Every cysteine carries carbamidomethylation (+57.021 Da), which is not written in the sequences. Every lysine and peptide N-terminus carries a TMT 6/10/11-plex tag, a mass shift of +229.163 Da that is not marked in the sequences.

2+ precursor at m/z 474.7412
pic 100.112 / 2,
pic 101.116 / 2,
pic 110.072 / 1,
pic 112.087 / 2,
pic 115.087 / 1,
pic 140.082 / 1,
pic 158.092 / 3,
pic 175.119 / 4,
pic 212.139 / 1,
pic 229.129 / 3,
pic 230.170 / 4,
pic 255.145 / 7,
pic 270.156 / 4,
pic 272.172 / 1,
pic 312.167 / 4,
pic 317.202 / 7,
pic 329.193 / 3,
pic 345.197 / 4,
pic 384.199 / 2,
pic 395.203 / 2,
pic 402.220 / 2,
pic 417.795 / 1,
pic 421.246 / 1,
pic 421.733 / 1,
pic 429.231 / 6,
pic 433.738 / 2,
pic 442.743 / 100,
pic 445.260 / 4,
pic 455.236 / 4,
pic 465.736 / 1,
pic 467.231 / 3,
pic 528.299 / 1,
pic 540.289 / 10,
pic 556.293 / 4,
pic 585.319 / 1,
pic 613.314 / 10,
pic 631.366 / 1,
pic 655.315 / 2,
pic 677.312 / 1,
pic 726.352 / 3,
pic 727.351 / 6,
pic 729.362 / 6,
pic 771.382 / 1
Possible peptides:
1. DGAM[+15.9949]GPR (confidence 0.99)
PTMs: oxidation on M4
Molecular formula: C35[13C]4H66N11[15N]O13S
Theoretical neutral mass: 947.4698 Da
Intensity explained: 74%
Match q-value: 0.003
Source protein: Collagen alpha-1(XII) chain (Col12a1, P70560)
Species: Rattus norvegicus
Residues the ladder does not order: A3-M4
Ion assignments:
mz,ion
112.087,R-NH3 immonium
158.092,y1-NH3
175.119,y1
230.170,tag ion
255.145,y2-NH3
272.172,y2
312.167,y3-NH3
317.202,a1
329.193,y3
345.197,b1
402.220,b2
442.743,p-CH4SO²⁺
445.260,a3
465.736,p-H2O²⁺
540.289,y6-CH4SO
556.293,b4-CH4SO
613.314,b5-CH4SO
677.312,b5

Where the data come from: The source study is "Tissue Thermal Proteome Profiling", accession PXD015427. The sample under study is from Rattus norvegicus. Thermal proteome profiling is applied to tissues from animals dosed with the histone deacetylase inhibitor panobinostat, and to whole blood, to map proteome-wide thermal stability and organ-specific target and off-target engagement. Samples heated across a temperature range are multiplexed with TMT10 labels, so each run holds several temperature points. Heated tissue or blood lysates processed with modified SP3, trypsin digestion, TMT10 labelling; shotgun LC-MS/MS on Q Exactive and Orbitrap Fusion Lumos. Protease used: trypsin. Fragmentation = HCD.